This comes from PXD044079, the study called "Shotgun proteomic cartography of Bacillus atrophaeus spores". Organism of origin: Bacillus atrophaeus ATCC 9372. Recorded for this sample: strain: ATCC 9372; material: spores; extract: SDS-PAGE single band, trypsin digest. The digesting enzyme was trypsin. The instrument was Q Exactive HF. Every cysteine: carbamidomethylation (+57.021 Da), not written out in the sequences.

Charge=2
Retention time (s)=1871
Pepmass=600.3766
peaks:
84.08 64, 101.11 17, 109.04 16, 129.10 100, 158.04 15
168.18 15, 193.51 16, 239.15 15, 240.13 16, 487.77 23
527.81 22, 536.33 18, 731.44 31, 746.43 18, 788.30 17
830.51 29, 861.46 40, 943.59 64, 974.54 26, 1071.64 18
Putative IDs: {"KQLVSVIERK": "fairly high, 90%"}
PTMs: none
Mass error: -0.9 ppm
Intensity explained: 68%
Cleavages seen: 4 of 9
Species: Bacillus atrophaeus
Order taken from the database: S5-K10
Ion assignments: y1-H2O at 129.10, imm K-NH3 at 84.08, y8 at 943.59, y6 at 731.44, y7 at 830.51, y9-NH3^2 at 527.81, y9^2 at 536.33, y9 at 1071.64, a1 at 101.11, b2-NH3 at 240.13, b2-H2O at 239.15